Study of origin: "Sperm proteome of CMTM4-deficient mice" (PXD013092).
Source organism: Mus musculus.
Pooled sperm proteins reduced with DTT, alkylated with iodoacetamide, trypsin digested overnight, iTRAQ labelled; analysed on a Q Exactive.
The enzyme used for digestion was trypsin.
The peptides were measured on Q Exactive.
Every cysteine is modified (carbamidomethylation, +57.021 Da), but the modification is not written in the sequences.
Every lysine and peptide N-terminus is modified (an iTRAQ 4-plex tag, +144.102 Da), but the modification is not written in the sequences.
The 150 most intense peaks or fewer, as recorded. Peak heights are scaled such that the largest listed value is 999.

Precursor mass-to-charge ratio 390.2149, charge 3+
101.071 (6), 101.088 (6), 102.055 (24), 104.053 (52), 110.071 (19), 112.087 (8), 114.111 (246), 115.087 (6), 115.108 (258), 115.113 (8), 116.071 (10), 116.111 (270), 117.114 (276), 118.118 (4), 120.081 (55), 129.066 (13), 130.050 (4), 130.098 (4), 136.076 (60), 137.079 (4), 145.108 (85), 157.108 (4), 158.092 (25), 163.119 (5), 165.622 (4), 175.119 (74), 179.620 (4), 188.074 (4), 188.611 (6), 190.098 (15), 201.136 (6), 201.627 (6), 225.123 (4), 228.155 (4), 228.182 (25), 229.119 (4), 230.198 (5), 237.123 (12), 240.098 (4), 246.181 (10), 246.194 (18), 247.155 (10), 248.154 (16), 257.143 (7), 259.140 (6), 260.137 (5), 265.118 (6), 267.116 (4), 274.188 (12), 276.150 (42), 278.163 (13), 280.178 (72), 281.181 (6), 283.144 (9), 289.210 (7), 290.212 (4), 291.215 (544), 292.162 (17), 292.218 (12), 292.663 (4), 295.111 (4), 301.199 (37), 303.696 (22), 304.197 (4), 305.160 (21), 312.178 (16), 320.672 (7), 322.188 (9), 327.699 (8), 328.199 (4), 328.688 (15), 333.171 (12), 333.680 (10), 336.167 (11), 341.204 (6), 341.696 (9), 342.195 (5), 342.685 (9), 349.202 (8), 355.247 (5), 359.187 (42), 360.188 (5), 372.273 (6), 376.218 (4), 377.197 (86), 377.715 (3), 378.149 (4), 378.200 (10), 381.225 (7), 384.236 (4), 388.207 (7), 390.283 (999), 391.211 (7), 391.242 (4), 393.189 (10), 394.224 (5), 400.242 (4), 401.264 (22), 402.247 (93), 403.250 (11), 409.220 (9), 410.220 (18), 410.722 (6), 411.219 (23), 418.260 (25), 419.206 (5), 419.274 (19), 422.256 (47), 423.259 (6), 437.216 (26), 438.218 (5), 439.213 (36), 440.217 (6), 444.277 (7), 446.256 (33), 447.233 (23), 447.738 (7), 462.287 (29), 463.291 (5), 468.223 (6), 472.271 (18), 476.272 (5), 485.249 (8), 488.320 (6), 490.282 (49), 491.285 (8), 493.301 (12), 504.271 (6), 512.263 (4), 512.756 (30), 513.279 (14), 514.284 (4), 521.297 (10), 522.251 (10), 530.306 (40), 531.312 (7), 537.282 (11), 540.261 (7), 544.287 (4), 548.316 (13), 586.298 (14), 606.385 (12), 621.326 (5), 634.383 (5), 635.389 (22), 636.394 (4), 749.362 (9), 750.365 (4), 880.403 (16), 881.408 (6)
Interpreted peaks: 291.215 y1 +K, 419.274 y2 +Q, 548.316 y3 +E, 276.150 b1 +M, 377.197 b2 +T, 490.282 b3 +I, 621.326 b4 +M, 274.188 y1-NH3, 401.264 y2-H2O, 402.247 y2-NH3, 201.627 y2-NH3++, 530.306 y3-H2O, 388.207 y5-NH3++, 359.187 b2-H2O, 472.271 b3-H2O, 248.154 a1, 349.202 a2, 462.287 a3, 101.071 imm Q, 102.055 imm E, 104.053 imm M, 145.108 tag ion, 114.111 tag reporter, 115.108 tag reporter, 115.113 tag reporter, 116.111 tag reporter, 117.114 tag reporter, 118.118 tag reporter iso1, 292.218 y1 iso1, 360.188 b2-H2O iso1, 378.200 b2 iso1, 403.250 y2-NH3 iso1, 463.291 a3 iso1, 491.285 b3 iso1, 531.312 y3-H2O iso1
Possible sequences: {"MTIMEQK": "firm"}
Modified residues: only the fixed ones; Mass error: -0.6 ppm; Backbone bonds with an ion: 6 of 6; Protein match: ATP-binding cassette sub-family D member 3 (Abcd3, P55096); Location: 254-260